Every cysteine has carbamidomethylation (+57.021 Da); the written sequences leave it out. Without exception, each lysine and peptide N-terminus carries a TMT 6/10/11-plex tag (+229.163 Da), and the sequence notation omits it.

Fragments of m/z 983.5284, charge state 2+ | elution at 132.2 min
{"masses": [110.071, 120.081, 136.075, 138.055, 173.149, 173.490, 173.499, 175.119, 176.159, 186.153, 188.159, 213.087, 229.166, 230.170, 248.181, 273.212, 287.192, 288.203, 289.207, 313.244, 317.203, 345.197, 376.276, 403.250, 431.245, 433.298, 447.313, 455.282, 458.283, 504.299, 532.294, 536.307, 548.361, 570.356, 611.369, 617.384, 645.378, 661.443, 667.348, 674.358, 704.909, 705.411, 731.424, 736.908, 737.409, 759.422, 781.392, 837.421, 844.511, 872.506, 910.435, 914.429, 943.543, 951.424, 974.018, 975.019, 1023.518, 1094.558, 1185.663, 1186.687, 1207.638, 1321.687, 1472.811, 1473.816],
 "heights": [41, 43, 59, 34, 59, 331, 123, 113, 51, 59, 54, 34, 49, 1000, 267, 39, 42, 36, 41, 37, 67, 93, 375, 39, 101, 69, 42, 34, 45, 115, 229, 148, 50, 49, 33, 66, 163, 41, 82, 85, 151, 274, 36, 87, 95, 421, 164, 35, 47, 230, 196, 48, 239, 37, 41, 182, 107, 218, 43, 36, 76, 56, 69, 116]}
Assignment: SNTLNIAIENMCK - very high, 99%
Modifications: only the fixed ones; Precursor mass error: -0.3 ppm; Matched intensity: 60%; Bond coverage: 12 of 12; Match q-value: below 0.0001
Matched peaks:
m/z 376.276: y1
m/z 536.307: y2
m/z 667.348: y3
m/z 781.392: y4
m/z 910.435: y5
m/z 1023.518: y6
m/z 1094.558: y7
m/z 1207.638: y8
m/z 1321.687: y9
m/z 317.203: b1
m/z 431.245: b2
m/z 532.294: b3
m/z 645.378: b4
m/z 759.422: b5
m/z 872.506: b6
m/z 943.543: b7
m/z 1185.663: b9
m/z 289.207: a1
m/z 403.250: a2
m/z 504.299: a3
m/z 617.384: a4
m/z 731.424: a5
m/z 844.511: a6
m/z 975.019: precursor-17^2
m/z 230.170: intact tag

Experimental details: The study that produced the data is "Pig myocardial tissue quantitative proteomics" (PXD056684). Sample: Sus scrofa domesticus. Sample details: strain: Large White; material: myocardial tissue. Proteins were subjected to digestion with trypsin. Fragmentation was carried out by HCD, with Orbitrap Fusion as the instrument.